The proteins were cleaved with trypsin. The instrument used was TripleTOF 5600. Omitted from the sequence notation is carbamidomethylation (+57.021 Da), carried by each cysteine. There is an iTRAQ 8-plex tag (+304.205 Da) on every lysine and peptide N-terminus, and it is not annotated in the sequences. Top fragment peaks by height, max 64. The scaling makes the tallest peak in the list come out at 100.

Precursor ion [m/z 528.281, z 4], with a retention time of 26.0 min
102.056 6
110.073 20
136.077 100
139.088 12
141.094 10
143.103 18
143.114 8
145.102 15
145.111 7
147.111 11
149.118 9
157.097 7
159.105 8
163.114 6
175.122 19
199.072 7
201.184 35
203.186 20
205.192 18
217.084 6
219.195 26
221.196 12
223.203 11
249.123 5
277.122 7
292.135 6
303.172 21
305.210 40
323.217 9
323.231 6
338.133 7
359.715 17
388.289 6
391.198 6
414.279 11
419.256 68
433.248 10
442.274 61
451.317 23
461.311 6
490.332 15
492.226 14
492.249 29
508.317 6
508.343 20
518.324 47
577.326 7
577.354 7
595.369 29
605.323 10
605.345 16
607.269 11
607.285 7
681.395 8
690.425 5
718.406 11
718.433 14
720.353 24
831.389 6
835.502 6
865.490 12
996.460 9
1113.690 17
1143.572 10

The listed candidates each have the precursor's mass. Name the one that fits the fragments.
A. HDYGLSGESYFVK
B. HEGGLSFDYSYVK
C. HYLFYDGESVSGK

C = HYLFYDGESVSGK.

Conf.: 99%
Annotated peaks:
102.06	immonium E
110.07	immonium H
136.08	immonium Y
303.17	b2(2+)
359.72	b3(2+)
414.28	a1
433.25	b4(2+)
442.27	b1
451.32	y1
490.33	y2-18
508.34	y2
577.35	y3-18
595.37	y3
605.35	b2
690.43	a3
718.41	b3
865.49	b4
1143.57	b6
Probable second peptide in the scan: NVYKFELDTSER, 4+, precursor 528.04. Ions: b2 518.32, y5 607.27, y6 720.35, y8 996.46, b4 1113.69